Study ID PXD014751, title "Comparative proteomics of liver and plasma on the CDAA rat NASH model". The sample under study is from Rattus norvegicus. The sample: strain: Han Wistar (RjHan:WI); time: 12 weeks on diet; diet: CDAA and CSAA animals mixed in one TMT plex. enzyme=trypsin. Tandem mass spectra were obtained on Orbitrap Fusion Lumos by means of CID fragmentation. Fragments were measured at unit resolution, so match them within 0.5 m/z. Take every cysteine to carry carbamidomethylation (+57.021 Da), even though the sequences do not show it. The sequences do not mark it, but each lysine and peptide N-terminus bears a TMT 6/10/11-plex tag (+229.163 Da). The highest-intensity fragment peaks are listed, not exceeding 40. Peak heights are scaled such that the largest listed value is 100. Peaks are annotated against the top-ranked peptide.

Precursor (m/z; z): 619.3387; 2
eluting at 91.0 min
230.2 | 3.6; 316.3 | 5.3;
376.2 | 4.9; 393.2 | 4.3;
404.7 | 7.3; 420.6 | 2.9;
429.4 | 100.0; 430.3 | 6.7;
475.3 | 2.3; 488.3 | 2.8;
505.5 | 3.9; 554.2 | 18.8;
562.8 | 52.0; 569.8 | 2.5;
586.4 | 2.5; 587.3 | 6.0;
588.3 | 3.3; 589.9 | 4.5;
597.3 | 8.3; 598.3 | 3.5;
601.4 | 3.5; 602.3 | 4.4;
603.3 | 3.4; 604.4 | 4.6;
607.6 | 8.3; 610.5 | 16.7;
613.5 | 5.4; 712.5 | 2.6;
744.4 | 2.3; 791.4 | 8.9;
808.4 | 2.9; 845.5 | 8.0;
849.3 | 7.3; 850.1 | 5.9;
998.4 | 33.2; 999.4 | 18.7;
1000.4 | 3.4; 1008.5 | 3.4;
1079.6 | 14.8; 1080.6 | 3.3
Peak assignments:
ion	m/z
y5+	586.4
y7+ +GT	744.4
y8+ +T	845.5
b1+ +Y	393.2
b5+	808.4
b8++ +PSN	554.2
b5-NH3+	791.4
p-H2O++	610.5
Match: YTGTRPSNL, almost certain, 99%
Modified residues: only the fixed ones
Formula: C51[13C]4H89N14[15N]O17
Cleavages seen: 5 of 8
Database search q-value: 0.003
Neutral mass: 1236.663 Da
Peptide ends: one end was not made by the enzyme